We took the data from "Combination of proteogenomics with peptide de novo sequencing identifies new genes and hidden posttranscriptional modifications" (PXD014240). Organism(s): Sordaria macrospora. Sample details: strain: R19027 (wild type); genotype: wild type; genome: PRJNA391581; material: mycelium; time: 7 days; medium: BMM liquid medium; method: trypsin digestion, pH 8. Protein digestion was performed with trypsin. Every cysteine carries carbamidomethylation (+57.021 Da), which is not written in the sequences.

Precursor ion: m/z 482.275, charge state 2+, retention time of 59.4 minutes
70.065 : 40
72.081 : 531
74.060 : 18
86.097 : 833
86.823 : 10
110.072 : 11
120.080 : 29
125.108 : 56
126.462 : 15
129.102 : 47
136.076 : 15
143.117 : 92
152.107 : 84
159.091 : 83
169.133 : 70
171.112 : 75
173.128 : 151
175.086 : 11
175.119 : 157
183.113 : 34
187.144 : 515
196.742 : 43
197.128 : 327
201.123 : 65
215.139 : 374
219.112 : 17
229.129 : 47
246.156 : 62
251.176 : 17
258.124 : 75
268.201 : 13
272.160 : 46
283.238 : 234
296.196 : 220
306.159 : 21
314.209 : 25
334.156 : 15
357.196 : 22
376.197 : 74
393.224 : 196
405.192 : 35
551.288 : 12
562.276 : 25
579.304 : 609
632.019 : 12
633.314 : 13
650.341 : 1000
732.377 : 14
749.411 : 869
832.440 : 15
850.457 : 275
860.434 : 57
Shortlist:
#1 LTVAWFAR (prob. 99%)
PTMs: none | Monoisotopic mass: 962.5338 Da | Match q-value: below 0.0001 | From protein: BTB domain-containing protein (SMACR_09026, A0A8S9A1X6) | Protein positions: 326-333 | Species: Sordaria macrospora | Precursor neutral mass: 962.535 Da | Residues whose order the peaks leave open: none
Peak identities: imm(V) 72.081 | imm(T) 74.060 | imm(L/I) 86.097 | imm(F) 120.080 | VA-CO internal 143.117 | imm(W) 159.091 | VA internal 171.112 | TV-CO internal 173.128 | y1+ 175.119 | TV-H2O internal 183.113 | a2+ 187.144 | b2-H2O+ 197.128 | TV internal 201.123 | b2+ 215.139 | FA internal 219.112 | y2-NH3+ 229.129 | y2+ 246.156 | AW internal 258.124 | TVA internal 272.160 | b3-H2O+ 296.196 | WF-CO internal 306.159 | b3+ 314.209 | WF internal 334.156 | y3-NH3+ 376.197 | y3+ 393.224 | AWF internal 405.192 | y4-NH3+ 562.276 | y4+ 579.304 | y5-NH3+ 633.314 | y5+ 650.341 | y6-NH3+ 732.377 | y6+ 749.411 | y7-H2O+ 832.440 | y7+ 850.457